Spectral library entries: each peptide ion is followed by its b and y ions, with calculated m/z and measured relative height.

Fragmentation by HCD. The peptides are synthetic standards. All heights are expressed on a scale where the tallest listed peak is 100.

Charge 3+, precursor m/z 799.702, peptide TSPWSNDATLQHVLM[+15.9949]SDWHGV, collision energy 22
189.087  57 = b2
312.167  17 = y3
472.219  10 = b4
498.246  27 = y4
598.779  11 = y10^2
662.809  8 = y11^2
700.305  9 = y6
805.393  16 = y14^2
862.907  10 = y15^2
919.928  25 = y16^2
960.424  19 = y8
963.444  100 = y17^2
1056.484  36 = y18^2
1059.493  9 = y9
1105.010  74 = y19^2

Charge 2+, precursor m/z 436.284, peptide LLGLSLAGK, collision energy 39
147.113  19 = y1
204.134  68 = y2
227.175  26 = b2
275.171  100 = y3
284.197  13 = b3
388.255  30 = y4
475.287  44 = y5
484.313  1 = b5
588.372  11 = y6
645.393  71 = y7
758.477  17 = y8

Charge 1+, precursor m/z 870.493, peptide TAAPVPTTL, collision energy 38
132.102  8 = y1
173.092  54 = b2
233.150  81 = y2
244.129  49 = b3
334.197  21 = y3
341.182  39 = b4
431.250  100 = y4
440.250  5 = b5
530.318  6 = y5
627.371  3 = y6

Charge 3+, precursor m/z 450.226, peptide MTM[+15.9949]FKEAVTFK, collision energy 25
147.113  8 = y1
233.095  4 = b2
294.181  4 = y2
328.151  1 = b5^2
380.131  1 = b3
392.672  1 = b6^2
395.229  9 = y3
411.740  1 = y7^2
485.274  8 = y8^2
494.297  14 = y4
558.792  30 = y9^2
565.334  5 = y5
609.315  100 = y10^2
655.294  1 = b5
694.377  6 = y6
784.337  1 = b6
822.472  2 = y7
855.374  2 = b7
969.540  4 = y8

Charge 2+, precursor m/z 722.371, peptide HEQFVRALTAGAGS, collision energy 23
106.050  1 = y1
163.071  4 = y2
234.108  2 = y3
267.109  48 = b2
291.130  7 = y4
362.167  11 = y5
395.167  7 = b3
463.215  16 = y6
491.267  4 = b8^2
541.791  11 = b9^2
542.236  4 = b4
576.299  3 = y7
577.309  36 = b10^2
605.820  31 = b11^2
641.339  100 = b12^2
647.336  3 = y8
653.841  4 = y13^2
669.849  63 = b13^2
797.405  5 = b6
803.437  9 = y9
868.442  2 = b7
902.505  8 = y10
981.526  19 = b8
1049.574  11 = y11
1082.574  8 = b9
1153.611  7 = b10
1177.632  34 = y12
1210.633  2 = b11
1281.670  2 = b12
1306.675  14 = y13

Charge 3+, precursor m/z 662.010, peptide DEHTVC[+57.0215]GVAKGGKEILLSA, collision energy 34
177.087  100 = y2
245.077  9 = b2
290.171  11 = y3
382.136  69 = b3
400.156  11 = b7^2
449.690  6 = b8^2
483.183  45 = b4
582.252  19 = b5
606.277  6 = b12^2
670.325  14 = b13^2
734.846  28 = b14^2
742.282  13 = b6
791.388  33 = b15^2
799.304  26 = b7
847.930  19 = b16^2
887.520  7 = y9
898.372  31 = b8
969.409  16 = b9

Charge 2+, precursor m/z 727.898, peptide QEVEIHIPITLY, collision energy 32
182.081  56 = y1
258.108  32 = b2
295.165  56 = y2
357.177  12 = b3
368.685  7 = b6^2
396.213  11 = y3
473.753  8 = b8^2
486.219  11 = b4
530.295  6 = b9^2
549.813  9 = y9^2
580.819  7 = b10^2
599.304  11 = b5
606.350  52 = y5
736.362  61 = b6
849.446  100 = b7
856.493  3 = y7
1059.583  13 = b9
1098.619  6 = y9
1160.631  12 = b10
1197.688  11 = y10

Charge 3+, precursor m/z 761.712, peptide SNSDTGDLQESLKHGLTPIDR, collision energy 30
175.119  68 = y1
202.082  75 = b2
289.114  13 = b3
404.141  13 = b4
454.751  29 = y8^2
500.283  34 = y4
518.799  12 = y9^2
601.330  13 = y5
618.857  14 = y11^2
683.378  25 = y12^2
714.414  8 = y6
747.407  30 = y13^2
771.436  61 = y7
803.949  49 = y14^2
861.463  37 = y15^2
889.973  100 = y16^2
908.495  59 = y8
940.497  93 = y17^2
998.011  46 = y18^2
1041.527  71 = y19^2